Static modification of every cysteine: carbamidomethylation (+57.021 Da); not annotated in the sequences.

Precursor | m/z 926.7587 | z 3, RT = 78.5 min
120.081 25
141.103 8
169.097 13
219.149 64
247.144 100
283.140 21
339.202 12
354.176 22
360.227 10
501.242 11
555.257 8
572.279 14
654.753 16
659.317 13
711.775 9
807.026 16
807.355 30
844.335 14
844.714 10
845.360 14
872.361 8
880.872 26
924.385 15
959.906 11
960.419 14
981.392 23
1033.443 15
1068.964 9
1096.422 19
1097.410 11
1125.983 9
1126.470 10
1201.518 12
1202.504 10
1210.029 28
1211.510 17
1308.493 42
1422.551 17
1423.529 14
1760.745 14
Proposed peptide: FVLPANAFASPLQNPDN[+0.9840]HCFCTEK
Confidence: 0.98
Precursor error: -1.3 ppm; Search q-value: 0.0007; Stretches of unproven order: F1-V2, P4-A5, P11-Q13, P15-D16, C19-K24
Assigned peaks: 844.34 [y6], 981.39 [y7], 1096.42 [y8], 1308.49 [y10], 654.75 [y10^2], 1422.55 [y11], 711.78 [y11^2], 1760.75 [y14], 880.87 [y14^2], 924.39 [y15^2], 959.91 [y16^2], 1033.44 [y17^2], 1068.96 [y18^2], 1125.98 [y19^2], 1210.03 [y21^2], 807.03 [y21^3], 844.71 [y22^3], 247.14 [b2], 360.23 [b3], 872.36 [y14-NH3^2], 219.15 [a2], 141.10 [int(PA-CO)], 169.10 [int(PA)], 283.14 [int(PAN)], 339.20 [int(PLQ)], 354.18 [int(PANA)], 501.24 [int(PANAF)], 572.28 [int(PANAFA)], 120.08 [imm F], 807.36 [y21^3 M+1]

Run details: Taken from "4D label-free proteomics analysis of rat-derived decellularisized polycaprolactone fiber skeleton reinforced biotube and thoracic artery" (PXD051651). The origin of the sample is Rattus norvegicus. The sample: material: decellularized polycaprolactone fiber reinforced biotube. The proteins had been digested by trypsin. Tandem mass spectra were obtained on Orbitrap Fusion by means of HCD fragmentation.